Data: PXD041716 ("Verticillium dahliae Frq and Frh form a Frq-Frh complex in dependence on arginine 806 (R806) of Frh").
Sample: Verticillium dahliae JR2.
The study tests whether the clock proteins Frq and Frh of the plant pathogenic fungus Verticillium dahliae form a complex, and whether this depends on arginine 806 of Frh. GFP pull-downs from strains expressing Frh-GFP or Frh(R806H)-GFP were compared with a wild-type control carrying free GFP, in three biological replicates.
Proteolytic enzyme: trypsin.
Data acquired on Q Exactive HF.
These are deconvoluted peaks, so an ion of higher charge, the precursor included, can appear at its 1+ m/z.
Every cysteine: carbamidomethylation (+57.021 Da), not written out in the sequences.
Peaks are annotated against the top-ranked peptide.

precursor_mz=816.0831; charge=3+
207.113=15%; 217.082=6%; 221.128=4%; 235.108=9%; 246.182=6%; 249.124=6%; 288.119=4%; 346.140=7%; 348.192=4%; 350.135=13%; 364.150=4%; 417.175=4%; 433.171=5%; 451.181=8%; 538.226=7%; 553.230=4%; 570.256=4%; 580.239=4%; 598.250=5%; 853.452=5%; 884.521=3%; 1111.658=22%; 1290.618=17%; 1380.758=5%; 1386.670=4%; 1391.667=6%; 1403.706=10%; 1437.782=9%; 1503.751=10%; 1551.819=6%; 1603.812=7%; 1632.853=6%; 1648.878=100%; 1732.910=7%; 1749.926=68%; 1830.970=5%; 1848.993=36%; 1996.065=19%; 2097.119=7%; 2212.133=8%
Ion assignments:
246.182 → y2
884.521 → y8
1111.658 → y10
1380.758 → y13
1437.782 → y14
1551.819 → y15
1648.878 → y16
1749.926 → y17
1848.993 → y18
1996.065 → y19
2097.119 → y20
2212.133 → y21
235.108 → b2
350.135 → b3
451.181 → b4
598.250 → b5
1732.910 → y17-NH3
1830.970 → y18-H2O
433.171 → b4-H2O
580.239 → b5-H2O
207.113 → a2
570.256 → a5
217.082 → internal DT
221.128 → internal TF-CO
249.124 → internal TF
288.119 → internal ADT
346.140 → internal DTF-H2O
348.192 → internal TFV
364.150 → internal DTF
538.226 → internal PNGPGD
Proposed sequence: YADTFVTPNGPGDARPTAQQIVK - 0.99
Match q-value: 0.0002
Neutral mass: 2445.227 Da
Order taken from the database: Y1-A2, P11-D13, A14-R15, P16-I21, V22-K23